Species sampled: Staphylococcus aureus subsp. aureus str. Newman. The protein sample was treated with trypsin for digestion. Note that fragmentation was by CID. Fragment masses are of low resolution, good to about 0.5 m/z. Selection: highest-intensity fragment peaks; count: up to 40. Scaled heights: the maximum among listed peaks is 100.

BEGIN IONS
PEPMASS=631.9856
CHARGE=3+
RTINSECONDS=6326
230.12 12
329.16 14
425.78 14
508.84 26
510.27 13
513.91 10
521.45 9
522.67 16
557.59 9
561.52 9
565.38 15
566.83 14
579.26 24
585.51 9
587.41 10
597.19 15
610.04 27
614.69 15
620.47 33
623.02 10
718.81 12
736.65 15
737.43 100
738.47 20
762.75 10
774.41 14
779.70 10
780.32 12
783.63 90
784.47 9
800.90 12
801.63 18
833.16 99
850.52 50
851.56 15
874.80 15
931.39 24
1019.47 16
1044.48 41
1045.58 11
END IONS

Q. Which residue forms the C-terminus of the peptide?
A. That is lysine (K).

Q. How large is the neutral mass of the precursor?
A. Take the m/z, subtract 1.00728, multiply what remains by 3, and you get 1892.935 Da.

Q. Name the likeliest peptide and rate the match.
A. NDVEETKDIITDNLFK, probability 99%

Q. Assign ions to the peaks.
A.
521.45: y4+
737.43: y6+
850.52: y7+
425.78: y7++
718.81: y12++
783.63: y13++
833.16: y14++
230.12: b2+
329.16: b3+
931.39: b8+
1044.48: b9+
579.26: b10++
800.90: b14++
774.41: y13-H2O++
513.91: b9-H2O++
522.67: b9++ or y13+++
738.47: y6+ iso1
851.56: y7+ iso1
1045.58: b9+ iso1

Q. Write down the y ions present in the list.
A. y4, y6, y7, y12, y13 and y14.

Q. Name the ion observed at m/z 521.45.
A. m/z 521.45 = y4+; the last 4 residues (NLFK), charge 1+.

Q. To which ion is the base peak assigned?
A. The signal at m/z 737.43 is annotated y6+: the last 6 residues (TDNLFK), charge 1+.

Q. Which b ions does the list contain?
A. b2, b3, b8, b9, b10 and b14.